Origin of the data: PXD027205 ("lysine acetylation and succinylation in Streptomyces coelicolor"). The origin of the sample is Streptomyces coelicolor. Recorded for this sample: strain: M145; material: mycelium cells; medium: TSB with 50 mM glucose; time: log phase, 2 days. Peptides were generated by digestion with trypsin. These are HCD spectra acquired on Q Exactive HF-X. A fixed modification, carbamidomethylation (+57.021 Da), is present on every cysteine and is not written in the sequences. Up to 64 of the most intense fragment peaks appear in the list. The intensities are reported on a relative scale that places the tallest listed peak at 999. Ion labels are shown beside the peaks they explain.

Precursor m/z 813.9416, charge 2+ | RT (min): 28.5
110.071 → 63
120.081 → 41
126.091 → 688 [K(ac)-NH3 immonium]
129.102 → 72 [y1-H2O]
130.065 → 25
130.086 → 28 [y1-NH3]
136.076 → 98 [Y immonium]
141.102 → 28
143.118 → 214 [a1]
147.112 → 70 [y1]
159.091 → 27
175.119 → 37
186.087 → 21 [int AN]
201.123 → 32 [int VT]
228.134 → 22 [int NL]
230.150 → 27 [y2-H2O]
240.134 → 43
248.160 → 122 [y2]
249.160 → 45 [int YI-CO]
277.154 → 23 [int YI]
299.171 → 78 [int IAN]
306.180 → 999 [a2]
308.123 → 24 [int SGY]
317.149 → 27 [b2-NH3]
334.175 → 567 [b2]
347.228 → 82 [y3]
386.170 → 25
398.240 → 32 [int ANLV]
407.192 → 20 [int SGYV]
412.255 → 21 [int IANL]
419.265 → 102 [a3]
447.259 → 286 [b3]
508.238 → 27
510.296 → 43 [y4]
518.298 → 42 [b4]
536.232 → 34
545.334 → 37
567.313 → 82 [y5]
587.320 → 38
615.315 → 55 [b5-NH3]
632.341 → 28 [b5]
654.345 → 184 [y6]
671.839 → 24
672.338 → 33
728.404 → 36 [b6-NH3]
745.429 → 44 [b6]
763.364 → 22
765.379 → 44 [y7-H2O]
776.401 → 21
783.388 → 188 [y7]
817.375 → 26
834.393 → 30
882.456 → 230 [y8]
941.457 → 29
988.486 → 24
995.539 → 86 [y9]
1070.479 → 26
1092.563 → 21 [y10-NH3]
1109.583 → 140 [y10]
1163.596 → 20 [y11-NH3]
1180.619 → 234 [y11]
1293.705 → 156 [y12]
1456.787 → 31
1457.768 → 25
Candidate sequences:
* K[Acetyl]YIANLVESGYVTK | 99%
Mods: acetylation on K1
Elemental formula: C75H119N17O23
Error: +1.3 ppm
Bonds covered: 12 of 13
Protein's organism: Streptomyces coelicolor
Residues whose order the peaks leave open: K1-Y2